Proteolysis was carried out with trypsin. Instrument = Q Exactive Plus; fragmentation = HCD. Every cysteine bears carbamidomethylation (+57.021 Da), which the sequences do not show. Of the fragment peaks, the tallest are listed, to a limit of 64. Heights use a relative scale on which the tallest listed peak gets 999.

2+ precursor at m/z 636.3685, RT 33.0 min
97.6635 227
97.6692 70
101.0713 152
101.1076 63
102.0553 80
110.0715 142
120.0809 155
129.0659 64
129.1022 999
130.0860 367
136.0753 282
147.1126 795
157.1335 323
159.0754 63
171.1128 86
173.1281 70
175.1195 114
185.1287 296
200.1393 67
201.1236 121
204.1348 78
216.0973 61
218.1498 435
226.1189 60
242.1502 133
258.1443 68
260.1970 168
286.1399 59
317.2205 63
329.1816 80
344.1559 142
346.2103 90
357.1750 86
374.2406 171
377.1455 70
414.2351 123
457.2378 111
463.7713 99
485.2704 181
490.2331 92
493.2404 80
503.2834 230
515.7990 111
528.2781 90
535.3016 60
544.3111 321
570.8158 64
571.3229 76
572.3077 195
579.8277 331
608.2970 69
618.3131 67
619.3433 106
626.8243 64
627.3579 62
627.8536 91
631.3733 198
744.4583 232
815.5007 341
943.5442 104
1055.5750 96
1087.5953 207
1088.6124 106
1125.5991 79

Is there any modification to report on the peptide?
No.

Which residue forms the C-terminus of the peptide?
Lysine (K)

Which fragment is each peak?
147.1126: y1 +K | 218.1498: y2 +A | 317.2205: y3 +V | 374.2406: y4 +G | 503.2834: y5 +E | 631.3733: y6 +K | 744.4583: y7 +L | 815.5007: y8 +A | 515.7990: y10++ +SQ | 544.3111: y11++ +G | 579.8277: y12++ +A | 185.1287: b2 +LA | 242.1502: b3 +G | 329.1816: b4 +S | 457.2378: b5 +Q | 528.2781: b6 +A | 129.1022: y1-H2O | 130.0860: y1-NH3 | 200.1393: y2-H2O | 201.1236: y2-NH3 | 485.2704: y5-H2O | 463.7713: y9-NH3++ | 535.3016: y11-H2O++ | 570.8158: y12-H2O++ | 157.1335: a2 | 627.3579: p-H2O++ | 627.8536: p-NH3++ | 129.0659: AG internal | 171.1128: VA internal | 216.0973: SQ internal | 258.1443: KE internal | 286.1399: EGV internal | 344.1559: AGSQ internal | 357.1750: EGVA internal | 414.2351: KEGV internal | 101.0713: immonium Q | 101.1076: immonium K | 102.0553: immonium E | 571.3229: y12-H2O++ isotope

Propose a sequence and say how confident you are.
1. LAGSQALKEGVAK - 99%